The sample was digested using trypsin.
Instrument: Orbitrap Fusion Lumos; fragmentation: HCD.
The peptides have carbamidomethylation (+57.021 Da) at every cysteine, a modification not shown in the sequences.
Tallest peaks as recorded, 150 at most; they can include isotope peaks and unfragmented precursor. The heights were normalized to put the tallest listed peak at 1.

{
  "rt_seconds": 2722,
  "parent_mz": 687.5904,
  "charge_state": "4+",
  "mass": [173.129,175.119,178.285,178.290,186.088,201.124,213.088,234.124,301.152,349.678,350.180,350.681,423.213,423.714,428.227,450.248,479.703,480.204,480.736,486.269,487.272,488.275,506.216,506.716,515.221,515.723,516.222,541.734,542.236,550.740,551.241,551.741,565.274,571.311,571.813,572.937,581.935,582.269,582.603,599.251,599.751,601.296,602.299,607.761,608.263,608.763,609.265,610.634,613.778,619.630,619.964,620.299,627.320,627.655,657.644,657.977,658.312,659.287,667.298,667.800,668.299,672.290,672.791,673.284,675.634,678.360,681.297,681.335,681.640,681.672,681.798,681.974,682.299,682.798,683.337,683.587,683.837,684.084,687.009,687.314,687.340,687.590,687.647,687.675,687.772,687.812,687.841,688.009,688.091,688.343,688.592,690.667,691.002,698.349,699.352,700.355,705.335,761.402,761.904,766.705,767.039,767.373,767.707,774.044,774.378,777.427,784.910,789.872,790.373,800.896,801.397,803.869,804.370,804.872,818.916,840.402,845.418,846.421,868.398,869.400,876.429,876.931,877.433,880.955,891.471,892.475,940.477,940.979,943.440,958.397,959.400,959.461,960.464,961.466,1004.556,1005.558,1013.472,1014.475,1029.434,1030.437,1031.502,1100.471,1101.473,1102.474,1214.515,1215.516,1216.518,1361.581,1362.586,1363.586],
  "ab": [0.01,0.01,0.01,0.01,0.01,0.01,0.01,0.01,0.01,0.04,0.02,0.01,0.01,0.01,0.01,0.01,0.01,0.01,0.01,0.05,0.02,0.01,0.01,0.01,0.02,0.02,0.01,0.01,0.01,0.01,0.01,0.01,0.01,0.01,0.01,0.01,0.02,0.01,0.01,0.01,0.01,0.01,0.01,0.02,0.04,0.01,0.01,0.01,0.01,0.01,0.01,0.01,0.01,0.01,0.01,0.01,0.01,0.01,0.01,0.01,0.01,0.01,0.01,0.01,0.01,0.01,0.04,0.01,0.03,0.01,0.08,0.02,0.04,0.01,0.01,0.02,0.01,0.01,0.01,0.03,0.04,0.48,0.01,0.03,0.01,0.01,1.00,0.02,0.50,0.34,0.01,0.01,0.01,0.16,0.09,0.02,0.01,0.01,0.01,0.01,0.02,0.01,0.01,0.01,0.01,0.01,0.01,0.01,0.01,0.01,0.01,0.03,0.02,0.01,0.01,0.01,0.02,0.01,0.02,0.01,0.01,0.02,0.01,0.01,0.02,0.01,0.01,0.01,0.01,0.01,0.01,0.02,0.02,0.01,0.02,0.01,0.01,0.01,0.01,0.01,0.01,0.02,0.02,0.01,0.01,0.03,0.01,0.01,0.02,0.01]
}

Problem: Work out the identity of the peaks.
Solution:
| m/z | ion |
|---|---|
| 175.119 | y_1 |
| 428.227 | b_4 |
| 450.248 | y_3 |
| 565.274 | y_4 |
| 571.311 | y_9++ |
| 571.813 | y_9++ 13C |
| 581.935 | b_16+++ |
| 582.269 | b_16+++ 13C |
| 582.603 | b_16+++ 13C2 |
| 613.778 | b_11++ |
| 619.630 | b_17+++ |
| 619.964 | b_17+++ 13C |
| 620.299 | b_17+++ 13C2 |
| 627.320 | y_16+++ |
| 627.655 | y_16+++ 13C |
| 657.644 | b_18+++ |
| 657.977 | b_18+++ 13C |
| 658.312 | b_18+++ 13C2 |
| 678.360 | y_5 |
| 683.337 | prec-NH3++++ |
| 683.587 | prec-NH3++++ 13C |
| 683.837 | prec-NH3++++ 13C2 |
| 684.084 | prec-NH3++++ 13C3 |
| 687.590 | prec++++ |
| 690.667 | b_19+++ |
| 691.002 | b_19+++ 13C |
| 705.335 | b_7 |
| 761.402 | y_13++ |
| 761.904 | y_13++ 13C |
| 766.705 | b_21+++ |
| 767.039 | b_21+++ 13C |
| 767.373 | b_21+++ 13C2 |
| 767.707 | b_21+++ 13C3 |
| 774.044 | y_20+++ |
| 774.378 | y_20+++ 13C |
| 777.427 | y_6 |
| 803.869 | b_15++ |
| 804.370 | b_15++ 13C |
| 804.872 | b_15++ 13C2 |
| 818.916 | y_14++ |
| 840.402 | a_8 |
| 868.398 | b_8 |
| 869.400 | b_8 13C |
| 876.429 | y_15++ |
| 876.931 | y_15++ 13C |
| 877.433 | y_15++ 13C2 |
| 891.471 | y_7 |
| 892.475 | y_7 13C |
| 940.477 | y_16++ |
| 940.979 | y_16++ 13C |
| 1004.556 | y_8 |
| 1005.558 | y_8 13C |

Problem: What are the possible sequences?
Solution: VRGDYGGYKDDSGVHHLNVLDFQR (99%)
Probably co-isolated: TVTHM[+15.9949]QDEAANFPDPVDR, charge 3, m/z 686.98; its peaks: b_2 201.124, y_4 486.269, y_5 601.296, y_6 698.349, y_7 845.418, b_8 958.397, y_8 959.461, b_9 1029.434, b_10 1100.471, b_11 1214.515, b_12 1361.581